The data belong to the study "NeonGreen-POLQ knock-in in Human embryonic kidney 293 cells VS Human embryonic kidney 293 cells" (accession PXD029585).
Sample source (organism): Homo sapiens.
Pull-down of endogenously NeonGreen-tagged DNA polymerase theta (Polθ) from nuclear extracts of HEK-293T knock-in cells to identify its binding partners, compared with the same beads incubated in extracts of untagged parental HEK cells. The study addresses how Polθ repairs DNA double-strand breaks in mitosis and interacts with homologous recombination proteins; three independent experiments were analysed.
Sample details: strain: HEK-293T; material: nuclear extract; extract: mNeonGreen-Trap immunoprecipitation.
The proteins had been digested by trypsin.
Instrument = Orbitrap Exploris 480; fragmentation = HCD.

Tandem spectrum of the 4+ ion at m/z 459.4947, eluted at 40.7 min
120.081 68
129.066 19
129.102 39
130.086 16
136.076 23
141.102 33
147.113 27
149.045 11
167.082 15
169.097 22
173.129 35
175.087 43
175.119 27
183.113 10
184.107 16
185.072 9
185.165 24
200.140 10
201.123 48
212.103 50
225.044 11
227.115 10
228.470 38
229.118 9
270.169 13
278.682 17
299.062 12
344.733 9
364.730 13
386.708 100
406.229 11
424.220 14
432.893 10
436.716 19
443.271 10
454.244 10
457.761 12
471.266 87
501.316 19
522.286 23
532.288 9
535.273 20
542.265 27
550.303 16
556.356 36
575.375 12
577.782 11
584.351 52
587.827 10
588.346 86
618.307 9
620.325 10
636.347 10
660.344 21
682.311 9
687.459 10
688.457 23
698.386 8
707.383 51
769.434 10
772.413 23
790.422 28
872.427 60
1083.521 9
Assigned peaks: y1 +K 147.113; y4 +GGY 424.220; y6 +HV 660.344; y8 +PD 872.427; y8^2 436.716; y10 +PN 1083.521; y10^2 542.265; y11^2 +A 577.782; b4 471.266; b5 +L 584.351; y1-H2O 129.102; y1-NH3 130.086; b2-NH3 227.115; b4-NH3 454.244; b10-NH3^2 522.286; a4 443.271; a5 556.356; imm(Y) 136.076
Plausible peptides:
1. SRINLPAPNPDHVGGYK - 99%
Modifications: none; Chemical formula: C81H127N25O24; Bond coverage: 8 of 16; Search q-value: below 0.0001; Source protein: Electrogenic aspartate/glutamate antiporter SLC25A13, mitochondrial (SLC25A13, Q9UJS0); Location: 625-641; Protein's organism: Homo sapiens; Order not shown by the fragments: S1-N4, P8-N9, P10-D11, H12-V13, G14-Y16